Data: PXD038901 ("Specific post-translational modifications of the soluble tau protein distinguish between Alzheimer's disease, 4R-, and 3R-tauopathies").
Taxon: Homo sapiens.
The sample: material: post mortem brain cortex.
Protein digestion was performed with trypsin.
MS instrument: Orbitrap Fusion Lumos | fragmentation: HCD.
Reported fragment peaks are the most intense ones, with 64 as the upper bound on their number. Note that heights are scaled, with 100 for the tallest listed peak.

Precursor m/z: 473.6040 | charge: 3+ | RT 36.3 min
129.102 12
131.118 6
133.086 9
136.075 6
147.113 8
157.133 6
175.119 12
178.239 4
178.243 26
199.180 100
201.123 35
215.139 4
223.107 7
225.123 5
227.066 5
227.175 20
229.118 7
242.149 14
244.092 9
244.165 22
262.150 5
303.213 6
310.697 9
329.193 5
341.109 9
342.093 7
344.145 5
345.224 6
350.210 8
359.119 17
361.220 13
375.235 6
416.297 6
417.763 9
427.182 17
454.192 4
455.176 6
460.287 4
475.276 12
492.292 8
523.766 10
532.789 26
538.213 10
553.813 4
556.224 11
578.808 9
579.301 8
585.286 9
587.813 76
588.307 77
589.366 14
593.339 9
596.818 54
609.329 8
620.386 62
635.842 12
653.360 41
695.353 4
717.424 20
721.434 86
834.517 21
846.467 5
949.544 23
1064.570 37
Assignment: LLQDDITFGLRK [very strong]
Chemical formula: C64H107N17O19
Error: -1.9 ppm
Explained intensity: 72%
Cleavages seen: 10 of 11
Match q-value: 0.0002
Taxon: Homo sapiens
Stretches of unproven order: F8-G9
Peak annotations: [(147.113, "y_1"), (303.213, "y_2"), (416.297, "y_3"), (620.386, "y_5"), (310.697, "y_5^2"), (721.434, "y_6"), (361.220, "y_6^2"), (834.517, "y_7"), (417.763, "y_7^2"), (949.544, "y_8"), (475.276, "y_8^2"), (1064.570, "y_9"), (532.789, "y_9^2"), (596.818, "y_10^2"), (653.360, "y_11^2"), (227.175, "b_2"), (585.286, "b_5"), (129.102, "y_1-H2O"), (587.813, "y_10-H2O^2"), (588.307, "y_10-NH3^2"), (199.180, "a_2"), (201.123, "int(DI-CO)"), (215.139, "int(IT)"), (229.118, "int(DI)"), (242.149, "int(LQ)"), (244.092, "int(QD)"), (344.145, "int(DDI)"), (359.119, "int(QDD)")]